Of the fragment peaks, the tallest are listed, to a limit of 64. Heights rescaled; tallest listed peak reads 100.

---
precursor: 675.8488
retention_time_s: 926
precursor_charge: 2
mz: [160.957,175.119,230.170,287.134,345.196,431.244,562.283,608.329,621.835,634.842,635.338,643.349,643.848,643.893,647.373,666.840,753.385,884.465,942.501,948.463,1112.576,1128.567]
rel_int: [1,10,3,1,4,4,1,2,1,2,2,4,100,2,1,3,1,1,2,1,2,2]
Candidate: [TMT6plex]-DNM[Oxidation]TIQVER (prob. 0.90)
Mods: a TMT 6/10/11-plex tag on the N-terminus and oxidation on M3; Molecular formula: C52[13C]4H96N15[15N]O20S; Explained intensity: 87%; Bond coverage: 3 of 8; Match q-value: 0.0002; From protein: Phenylacetate-coenzyme A ligase (DQK91_03350, A0A6P1ZJE3); Protein positions: 368-376; Order not shown by the fragments: N2-Q6, V7-E8
Ion assignments: 175.12 [y1]; 230.17 [whole tag]; 287.13 [y2-NH3]; 345.20 [b1]; 431.24 [a2]; 643.85 [precursor-CH4SO²⁺]; 666.84 [precursor-H2O²⁺]; 884.47 [b6-CH4SO]; 942.50 [y8-CH4SO]; 948.46 [b6]; 1112.58 [b8-CH4SO]

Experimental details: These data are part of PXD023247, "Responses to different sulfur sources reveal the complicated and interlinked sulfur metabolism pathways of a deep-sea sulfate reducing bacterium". The sample was prepared from Oceanidesulfovibrio marinus. Conditions of this sample: run type: fraction series; strain: CS1; material: cells. The protease used was trypsin. The mass spectrometer used was Q Exactive Plus, with HCD as the fragmentation method.